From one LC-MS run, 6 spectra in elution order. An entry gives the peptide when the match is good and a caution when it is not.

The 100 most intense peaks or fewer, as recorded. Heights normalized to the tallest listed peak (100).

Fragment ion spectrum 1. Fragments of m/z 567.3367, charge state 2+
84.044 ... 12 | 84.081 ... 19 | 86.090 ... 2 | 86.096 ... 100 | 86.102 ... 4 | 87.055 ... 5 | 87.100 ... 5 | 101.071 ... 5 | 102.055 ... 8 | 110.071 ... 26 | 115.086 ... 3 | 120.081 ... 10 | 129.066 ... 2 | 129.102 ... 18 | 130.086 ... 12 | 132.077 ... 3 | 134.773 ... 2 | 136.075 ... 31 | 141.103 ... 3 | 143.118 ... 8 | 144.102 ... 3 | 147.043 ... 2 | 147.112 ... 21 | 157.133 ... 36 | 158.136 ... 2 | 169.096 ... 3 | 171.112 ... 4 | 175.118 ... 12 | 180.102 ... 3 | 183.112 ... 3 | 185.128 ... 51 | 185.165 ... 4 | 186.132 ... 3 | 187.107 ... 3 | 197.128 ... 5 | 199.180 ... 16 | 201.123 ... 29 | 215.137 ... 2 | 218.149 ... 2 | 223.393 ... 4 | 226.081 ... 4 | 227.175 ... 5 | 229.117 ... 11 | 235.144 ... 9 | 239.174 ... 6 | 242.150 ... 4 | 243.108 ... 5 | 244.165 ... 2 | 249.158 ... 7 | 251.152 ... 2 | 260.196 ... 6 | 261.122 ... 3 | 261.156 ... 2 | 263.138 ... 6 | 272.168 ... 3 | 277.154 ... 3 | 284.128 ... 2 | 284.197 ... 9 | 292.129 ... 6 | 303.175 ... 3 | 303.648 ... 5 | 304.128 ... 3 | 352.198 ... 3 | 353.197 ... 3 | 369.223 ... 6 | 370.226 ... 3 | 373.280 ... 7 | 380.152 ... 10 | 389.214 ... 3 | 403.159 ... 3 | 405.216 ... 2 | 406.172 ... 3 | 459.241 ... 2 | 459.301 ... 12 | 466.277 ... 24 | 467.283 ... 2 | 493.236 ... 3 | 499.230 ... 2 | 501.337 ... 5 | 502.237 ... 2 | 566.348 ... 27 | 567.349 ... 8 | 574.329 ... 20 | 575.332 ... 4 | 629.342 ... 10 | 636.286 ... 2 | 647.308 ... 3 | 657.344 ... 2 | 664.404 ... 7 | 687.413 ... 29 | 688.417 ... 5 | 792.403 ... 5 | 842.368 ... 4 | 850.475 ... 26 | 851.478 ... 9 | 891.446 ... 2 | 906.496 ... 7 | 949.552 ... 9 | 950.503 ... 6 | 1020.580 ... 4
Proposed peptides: {"LAVYIDK[Carbamidomethyl]VR": "likely"}
Annotated peaks: y1 +R 175.12; y3 +K[Carbamidomethyl]V 459.30; y4 +D 574.33; y5 +I 687.41; y6 +Y 850.48; y7 +V 949.55; y8 +A 1020.58; b2 +LA 185.13; b3 +V 284.20; a2 157.13; int. AV-CO 143.12; int. AV 171.11; int. ID-CO 201.12; int. ID 229.12; int. VY-CO 235.14; int. YI-CO 249.16; int. VY 263.14; int. YI 277.15; imm. L/I 86.10; imm. Y 136.08; imm. L/I isotope 87.10; a2 isotope 158.14; b2 isotope 186.13; y4 isotope 575.33; y5 isotope 688.42; y6 isotope 851.48

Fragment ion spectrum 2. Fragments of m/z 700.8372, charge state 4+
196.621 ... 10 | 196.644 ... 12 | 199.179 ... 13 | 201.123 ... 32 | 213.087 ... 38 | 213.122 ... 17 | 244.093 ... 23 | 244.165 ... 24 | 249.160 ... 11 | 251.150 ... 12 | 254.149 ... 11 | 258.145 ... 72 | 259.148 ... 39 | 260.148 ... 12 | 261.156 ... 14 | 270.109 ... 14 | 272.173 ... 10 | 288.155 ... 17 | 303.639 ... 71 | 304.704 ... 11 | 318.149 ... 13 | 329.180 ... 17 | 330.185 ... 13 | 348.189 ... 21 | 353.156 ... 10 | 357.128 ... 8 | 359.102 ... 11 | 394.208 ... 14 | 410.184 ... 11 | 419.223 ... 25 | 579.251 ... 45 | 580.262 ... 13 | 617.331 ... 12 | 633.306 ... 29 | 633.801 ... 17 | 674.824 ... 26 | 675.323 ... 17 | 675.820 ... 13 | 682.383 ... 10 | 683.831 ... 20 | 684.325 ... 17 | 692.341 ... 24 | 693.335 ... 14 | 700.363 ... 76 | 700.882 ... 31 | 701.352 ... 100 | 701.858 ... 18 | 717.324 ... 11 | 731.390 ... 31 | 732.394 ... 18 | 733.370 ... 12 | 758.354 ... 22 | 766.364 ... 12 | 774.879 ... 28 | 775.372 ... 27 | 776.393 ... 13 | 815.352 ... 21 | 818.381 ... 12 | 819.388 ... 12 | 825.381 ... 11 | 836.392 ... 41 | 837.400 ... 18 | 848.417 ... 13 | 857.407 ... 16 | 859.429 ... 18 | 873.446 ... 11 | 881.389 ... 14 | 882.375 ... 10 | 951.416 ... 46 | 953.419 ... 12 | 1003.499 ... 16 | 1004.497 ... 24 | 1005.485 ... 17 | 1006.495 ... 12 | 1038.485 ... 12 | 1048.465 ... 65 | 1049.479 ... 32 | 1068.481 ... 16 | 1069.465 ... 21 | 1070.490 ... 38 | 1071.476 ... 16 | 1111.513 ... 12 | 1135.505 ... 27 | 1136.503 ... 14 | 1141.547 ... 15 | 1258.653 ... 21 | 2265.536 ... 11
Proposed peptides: {"TNHIGH[Carbamidomethyl]TGYLNTVTVSPDGSLC[Carbamidomethyl]ASGGK": "possible", "TNH[Carbamidomethyl]IGHTGYLNTVTVSPDGSLC[Carbamidomethyl]ASGGK": "unlikely"}
Same sequence; the site is what is uncertain.
Annotated peaks, taking the likeliest candidate: y3 +GGK 261.16; y4 +S 348.19; y5 +A 419.22; y6 +C[Carbamidomethyl] 579.25; y7 +L 692.34; y9 +GS 836.39; y10 +D 951.42; y11 +P 1048.47; y12 +S 1135.51; y17²⁺ 825.38; b3 +TNH 353.16; b7 818.38; b9 +GY 1038.49; b11²⁺ +LN 633.31; b12²⁺ +T 683.83; b13²⁺ +V 733.37; y9-NH3²⁺ 410.18; b8-H2O 857.41; b12-H2O²⁺ 674.82; b14-H2O²⁺ 774.88; int. GSL 258.15; int. PDG 270.11; int. TVS 288.16; int. LNT 329.18; b12-H2O²⁺ isotope 675.32; b12-H2O²⁺ 2nd isotope 675.82; b7 isotope 819.39; y9 isotope 837.40; y12 isotope 1136.50

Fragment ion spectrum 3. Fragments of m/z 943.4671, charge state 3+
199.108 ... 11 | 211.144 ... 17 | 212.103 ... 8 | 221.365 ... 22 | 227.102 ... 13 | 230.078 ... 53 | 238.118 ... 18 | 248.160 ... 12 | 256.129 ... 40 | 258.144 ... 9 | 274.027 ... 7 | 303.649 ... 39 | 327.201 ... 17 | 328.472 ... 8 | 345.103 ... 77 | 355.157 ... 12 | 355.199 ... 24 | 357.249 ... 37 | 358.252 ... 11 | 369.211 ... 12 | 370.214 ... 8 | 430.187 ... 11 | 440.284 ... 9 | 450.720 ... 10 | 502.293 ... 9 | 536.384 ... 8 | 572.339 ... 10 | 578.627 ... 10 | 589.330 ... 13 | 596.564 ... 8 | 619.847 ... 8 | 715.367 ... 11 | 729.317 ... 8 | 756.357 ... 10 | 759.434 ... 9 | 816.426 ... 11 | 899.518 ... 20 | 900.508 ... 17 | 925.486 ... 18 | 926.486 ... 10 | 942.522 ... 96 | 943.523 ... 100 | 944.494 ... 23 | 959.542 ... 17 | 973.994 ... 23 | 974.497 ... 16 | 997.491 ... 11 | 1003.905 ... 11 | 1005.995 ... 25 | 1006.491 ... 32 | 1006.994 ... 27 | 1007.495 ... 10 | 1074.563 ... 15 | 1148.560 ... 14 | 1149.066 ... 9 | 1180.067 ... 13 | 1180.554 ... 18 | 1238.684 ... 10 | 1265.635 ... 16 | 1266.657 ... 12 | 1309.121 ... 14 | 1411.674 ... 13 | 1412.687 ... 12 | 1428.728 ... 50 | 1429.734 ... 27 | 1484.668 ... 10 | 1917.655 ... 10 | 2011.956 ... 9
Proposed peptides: {"IPSAVGYQPTLATDM[Oxidation]GTMQERITTTK as its M+2 isotope": "possible", "IPSAVGYQPTLATDMGTM[Oxidation]QERITTTK as its M+2 isotope": "unlikely"}
Same sequence; the site is what is uncertain.
Annotated peaks, taking the likeliest candidate: y2 +TK 248.16; y18²⁺ 1006.00; y21²⁺ +GYQ 1180.07; b2 +IP 211.14; b4 +SA 369.21; b8 816.43; y18-CH4SO²⁺ 973.99; b10-NH3 997.49; y18-CH4SO²⁺ isotope 974.50; y18²⁺ isotope 1006.49; y18²⁺ 2nd isotope 1006.99; y18²⁺ 3rd isotope 1007.50

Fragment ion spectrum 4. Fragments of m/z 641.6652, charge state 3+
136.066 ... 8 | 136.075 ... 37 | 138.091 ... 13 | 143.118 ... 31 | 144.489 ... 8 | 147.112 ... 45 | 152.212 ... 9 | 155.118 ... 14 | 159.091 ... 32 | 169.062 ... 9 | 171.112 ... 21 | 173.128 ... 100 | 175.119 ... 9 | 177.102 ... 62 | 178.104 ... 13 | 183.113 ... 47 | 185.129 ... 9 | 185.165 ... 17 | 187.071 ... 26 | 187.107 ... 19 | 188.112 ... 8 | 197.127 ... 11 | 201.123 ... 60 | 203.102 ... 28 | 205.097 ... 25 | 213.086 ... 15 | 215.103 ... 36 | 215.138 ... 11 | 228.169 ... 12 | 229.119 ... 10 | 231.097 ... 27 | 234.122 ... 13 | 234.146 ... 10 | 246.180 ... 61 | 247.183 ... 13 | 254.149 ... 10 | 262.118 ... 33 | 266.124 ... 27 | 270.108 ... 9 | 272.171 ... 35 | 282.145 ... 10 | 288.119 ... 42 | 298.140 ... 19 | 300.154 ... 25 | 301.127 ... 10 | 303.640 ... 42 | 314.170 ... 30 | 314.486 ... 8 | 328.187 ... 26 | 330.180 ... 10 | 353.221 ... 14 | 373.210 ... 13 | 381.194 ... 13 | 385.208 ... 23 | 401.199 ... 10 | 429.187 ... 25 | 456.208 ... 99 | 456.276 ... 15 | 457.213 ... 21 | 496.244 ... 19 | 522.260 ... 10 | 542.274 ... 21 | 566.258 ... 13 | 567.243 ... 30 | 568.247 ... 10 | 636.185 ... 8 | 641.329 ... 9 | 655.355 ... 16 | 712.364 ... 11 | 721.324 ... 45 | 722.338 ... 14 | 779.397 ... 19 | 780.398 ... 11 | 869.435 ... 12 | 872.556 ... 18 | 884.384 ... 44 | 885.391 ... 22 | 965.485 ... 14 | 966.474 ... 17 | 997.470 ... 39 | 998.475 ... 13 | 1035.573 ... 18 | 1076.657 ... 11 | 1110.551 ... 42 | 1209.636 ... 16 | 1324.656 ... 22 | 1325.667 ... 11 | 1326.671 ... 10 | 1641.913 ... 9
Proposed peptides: {"VTEGLVDVILYHQPD[Dehydrated]DK": "possible", "VTEGLVDVILYHQPDD[Dehydrated]K": "possible"}
Same sequence; the site is what is uncertain.
Organism: Homo sapiens
Annotated peaks, taking the likeliest candidate: y1 +K 147.11; y4 +PD[Dehydrated]D 456.21; y6 +HQ 721.32; y7 +Y 884.38; y8 +L 997.47; y9 +I 1110.55; y10 +V 1209.64; y11 +D 1324.66; y12²⁺ +V 712.36; b2 +VT 201.12; y5-H2O 566.26; y5-NH3 567.24; b2-H2O 183.11; a2 173.13; int. TEG-H2O 270.11; int. EGL-H2O 282.15; int. TEG 288.12; int. EGL 300.15; int. VDV 314.17; int. LVD 328.19; int. GLVD 385.21; int. TEGL 401.20; int. YHQ 429.19; int. LYHQ 542.27; imm. Y 136.08; y4 isotope 457.21; y5-NH3 isotope 568.25; y7 isotope 885.39; y8 isotope 998.48; y11 isotope 1325.67; y11 2nd isotope 1326.67

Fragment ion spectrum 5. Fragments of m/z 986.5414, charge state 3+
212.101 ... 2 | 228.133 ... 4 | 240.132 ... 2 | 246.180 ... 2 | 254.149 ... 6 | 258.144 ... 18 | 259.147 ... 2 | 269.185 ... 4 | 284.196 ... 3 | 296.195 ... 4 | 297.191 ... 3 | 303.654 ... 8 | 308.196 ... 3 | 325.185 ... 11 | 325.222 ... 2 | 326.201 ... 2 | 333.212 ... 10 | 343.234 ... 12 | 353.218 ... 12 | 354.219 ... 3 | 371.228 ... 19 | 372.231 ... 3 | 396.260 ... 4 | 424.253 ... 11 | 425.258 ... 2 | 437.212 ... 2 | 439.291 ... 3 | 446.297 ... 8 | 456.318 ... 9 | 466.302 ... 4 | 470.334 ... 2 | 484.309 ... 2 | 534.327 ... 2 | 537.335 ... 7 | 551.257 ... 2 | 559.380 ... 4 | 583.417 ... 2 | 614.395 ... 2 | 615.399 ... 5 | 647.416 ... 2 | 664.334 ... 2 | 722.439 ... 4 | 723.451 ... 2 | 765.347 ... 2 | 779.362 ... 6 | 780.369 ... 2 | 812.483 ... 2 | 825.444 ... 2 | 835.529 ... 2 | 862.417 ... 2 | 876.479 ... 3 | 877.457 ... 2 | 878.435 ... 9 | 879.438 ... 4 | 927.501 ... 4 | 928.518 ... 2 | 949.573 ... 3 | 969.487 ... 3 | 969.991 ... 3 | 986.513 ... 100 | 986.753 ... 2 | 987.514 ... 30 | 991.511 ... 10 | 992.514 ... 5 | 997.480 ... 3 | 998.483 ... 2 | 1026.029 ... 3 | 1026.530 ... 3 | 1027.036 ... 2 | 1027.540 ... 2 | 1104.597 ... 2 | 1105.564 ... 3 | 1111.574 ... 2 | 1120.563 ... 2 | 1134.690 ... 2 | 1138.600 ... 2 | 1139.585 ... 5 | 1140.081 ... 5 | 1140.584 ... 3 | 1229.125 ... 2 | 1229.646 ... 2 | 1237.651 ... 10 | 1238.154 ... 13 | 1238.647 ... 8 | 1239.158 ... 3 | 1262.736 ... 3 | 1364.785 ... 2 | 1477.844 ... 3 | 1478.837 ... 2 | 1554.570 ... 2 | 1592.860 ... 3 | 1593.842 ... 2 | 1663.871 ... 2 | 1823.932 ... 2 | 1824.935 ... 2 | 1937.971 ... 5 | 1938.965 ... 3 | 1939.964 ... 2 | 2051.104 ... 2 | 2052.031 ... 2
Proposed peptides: {"ISLGLPVGAVINC[Carbamidomethyl]ADNTGAK[Carbamidomethyl]NLYIISVK": "likely"}
Annotated peaks: y2 +VK 246.18; y3 +S 333.21; y4 +I 446.30; y5 +I 559.38; y6 +Y 722.44; y7 +L 835.53; y8 +N 949.57; y11 +GAK[Carbamidomethyl] 1262.74; y13 +NT 1477.84; y14 +D 1592.86; y15 +A 1663.87; y17 +NC[Carbamidomethyl] 1937.97; y17²⁺ 969.49; y18²⁺ +I 1026.03; y21²⁺ +GAV 1139.59; y23²⁺ +PV 1237.65; b4 371.23; b5 +L 484.31; b12 1134.69; b19 1823.93; y23-NH3²⁺ 1229.13; b3-H2O 296.20; b4-H2O 353.22; b5-H2O 466.30; a4 343.23; a5 456.32; int. VGA 228.13; int. SLG-H2O 240.13; int. PVG 254.15; int. SLG 258.14; int. LGL 284.20; int. PVGA 325.19; int. PVGAV 424.25; int. PVGAVI 537.34; int. SLG isotope 259.15; b4-H2O isotope 354.22; b4 isotope 372.23; int. PVGAV isotope 425.26; y17²⁺ isotope 969.99; y18²⁺ isotope 1026.53; y18²⁺ 2nd isotope 1027.04; y18²⁺ 3rd isotope 1027.54; y21²⁺ isotope 1140.08; y21²⁺ 2nd isotope 1140.58; y23²⁺ isotope 1238.15; y23²⁺ 2nd isotope 1238.65; y23²⁺ 3rd isotope 1239.16; y13 isotope 1478.84; b19 isotope 1824.94; y17 isotope 1938.97; y17 2nd isotope 1939.96

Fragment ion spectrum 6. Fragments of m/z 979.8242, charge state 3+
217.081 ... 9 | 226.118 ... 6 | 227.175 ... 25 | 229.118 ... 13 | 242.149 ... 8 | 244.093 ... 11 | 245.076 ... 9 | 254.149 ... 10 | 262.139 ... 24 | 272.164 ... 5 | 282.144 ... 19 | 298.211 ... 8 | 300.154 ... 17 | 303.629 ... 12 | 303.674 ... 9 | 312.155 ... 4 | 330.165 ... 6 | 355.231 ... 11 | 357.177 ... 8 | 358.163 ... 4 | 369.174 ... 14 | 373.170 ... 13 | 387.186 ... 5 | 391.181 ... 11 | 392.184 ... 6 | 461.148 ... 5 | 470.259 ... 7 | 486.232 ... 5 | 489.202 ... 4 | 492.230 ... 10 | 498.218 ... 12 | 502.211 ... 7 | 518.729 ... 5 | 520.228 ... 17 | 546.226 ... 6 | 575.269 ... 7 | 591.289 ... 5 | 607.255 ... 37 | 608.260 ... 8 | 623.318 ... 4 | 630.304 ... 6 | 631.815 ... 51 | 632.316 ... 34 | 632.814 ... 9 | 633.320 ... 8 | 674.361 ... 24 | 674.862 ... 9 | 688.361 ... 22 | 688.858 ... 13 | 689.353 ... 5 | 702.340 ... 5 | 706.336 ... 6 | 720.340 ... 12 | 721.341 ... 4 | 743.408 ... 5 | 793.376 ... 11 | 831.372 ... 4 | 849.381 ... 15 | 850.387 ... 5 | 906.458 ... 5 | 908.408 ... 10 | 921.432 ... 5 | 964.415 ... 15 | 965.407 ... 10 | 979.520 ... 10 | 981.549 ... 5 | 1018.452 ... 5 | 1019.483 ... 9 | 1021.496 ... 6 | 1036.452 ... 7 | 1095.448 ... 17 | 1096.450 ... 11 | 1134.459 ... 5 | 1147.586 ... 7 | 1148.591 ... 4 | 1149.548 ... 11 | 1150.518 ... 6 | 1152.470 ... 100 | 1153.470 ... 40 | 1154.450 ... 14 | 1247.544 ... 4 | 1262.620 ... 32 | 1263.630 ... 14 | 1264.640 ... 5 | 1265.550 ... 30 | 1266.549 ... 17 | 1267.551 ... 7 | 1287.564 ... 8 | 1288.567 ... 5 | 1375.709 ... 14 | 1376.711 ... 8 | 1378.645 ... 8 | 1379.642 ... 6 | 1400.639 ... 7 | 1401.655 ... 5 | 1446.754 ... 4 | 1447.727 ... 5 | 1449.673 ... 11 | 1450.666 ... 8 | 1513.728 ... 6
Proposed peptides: {"ILQDYK[Carboxymethyl]SLQDIIAILGMDELSEEDK": "likely"}
Annotated peaks: y2 +DK 262.14; y3 +E 391.18; y4 +E 520.23; y5 +S 607.26; y6 +L 720.34; y7 +E 849.38; y8 +D 964.42; y9 +M 1095.45; y10 +G 1152.47; y11 +L 1265.55; y12 +I 1378.65; y13 +A 1449.67; b2 +IL 227.18; b3 +Q 355.23; b4 +D 470.26; b7 +YK[Carboxymethyl]S 906.46; b9 +LQ 1147.59; b10 +D 1262.62; b10²⁺ 631.82; b11 +I 1375.71; b11²⁺ 688.36; y3-H2O 373.17; y4-H2O 502.21; y7-H2O 831.37; y10-H2O 1134.46; y11-H2O 1247.54; int. SE 217.08; int. DI 229.12; int. LQ 242.15; int. QD 244.09; int. DE 245.08; int. IIA 298.21; int. ELS-H2O 312.16; int. ELS 330.17; int. LQD 357.18; int. DEL 358.16; int. SEED 461.15; int. MDEL 489.20; y3 isotope 392.18; y5 isotope 608.26; b10²⁺ isotope 632.32; b10²⁺ 2nd isotope 632.81; b10²⁺ 3rd isotope 633.32; b11²⁺ isotope 688.86; y6 isotope 721.34; y7 isotope 850.39; y9 isotope 1096.45; b9 isotope 1148.59; y10 isotope 1153.47; b10 isotope 1263.63; b10 2nd isotope 1264.64; y11 isotope 1266.55; y11 2nd isotope 1267.55; b11 isotope 1376.71; y12 isotope 1379.64; y13 isotope 1450.67

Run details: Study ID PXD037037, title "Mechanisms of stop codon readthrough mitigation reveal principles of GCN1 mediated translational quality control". Organisms in this study: Caenorhabditis elegans and Homo sapiens. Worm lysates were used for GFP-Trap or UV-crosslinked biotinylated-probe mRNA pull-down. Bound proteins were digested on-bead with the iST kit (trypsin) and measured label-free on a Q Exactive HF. Proteins were cut into peptides with trypsin. Instrument and fragmentation method: Q Exactive HF, HCD.